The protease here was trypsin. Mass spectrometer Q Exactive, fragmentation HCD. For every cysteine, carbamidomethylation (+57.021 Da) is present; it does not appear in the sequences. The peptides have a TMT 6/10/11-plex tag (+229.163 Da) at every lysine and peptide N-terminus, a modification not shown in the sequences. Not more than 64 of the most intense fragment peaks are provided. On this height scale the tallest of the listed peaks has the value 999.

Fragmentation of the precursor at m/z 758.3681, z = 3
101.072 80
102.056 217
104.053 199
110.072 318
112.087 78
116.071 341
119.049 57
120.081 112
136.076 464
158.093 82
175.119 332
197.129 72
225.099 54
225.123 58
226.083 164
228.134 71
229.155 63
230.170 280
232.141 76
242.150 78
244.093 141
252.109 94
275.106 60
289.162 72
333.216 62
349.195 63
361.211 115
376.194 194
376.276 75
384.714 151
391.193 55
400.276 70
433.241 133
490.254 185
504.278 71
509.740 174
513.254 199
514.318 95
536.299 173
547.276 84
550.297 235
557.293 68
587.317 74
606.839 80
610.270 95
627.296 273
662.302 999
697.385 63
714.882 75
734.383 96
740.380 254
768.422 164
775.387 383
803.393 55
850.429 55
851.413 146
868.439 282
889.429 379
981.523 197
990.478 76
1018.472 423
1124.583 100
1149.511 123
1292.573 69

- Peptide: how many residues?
  The peptide is 17 residues long.

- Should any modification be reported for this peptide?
  Yes - methylation on E9.

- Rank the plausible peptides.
  MEGDLNEME[Methyl]IQLNHSNR
Confidence: probable
Lower-ranked matches: none in contention

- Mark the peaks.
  {"662.302": "b4", "1018.472": "b7", "775.387": "b5", "889.429": "b6", "175.119": "y1", "110.072": "immonium H", "868.439": "y7", "230.170": "whole tag", "627.296": "y5", "740.380": "y6", "102.056": "immonium E", "104.053": "immonium M", "513.254": "y4", "981.523": "y8", "376.194": "y3", "490.254": "b2", "226.083": "internal-NE-H2O", "851.413": "y7-NH3", "244.093": "internal-NE", "1149.511": "b8", "361.211": "b1", "1124.583": "y9", "610.270": "y5-NH3", "252.109": "internal-NH", "547.276": "b3", "158.093": "y1-NH3", "101.072": "immonium Q", "112.087": "immonium R-NH3", "242.150": "internal-IQ", "990.478": "a7", "289.162": "y2", "228.134": "internal-LN", "1292.573": "b9", "333.216": "a1", "275.106": "internal-ME[Methyl]", "850.429": "y7-H2O", "225.099": "internal-HS"}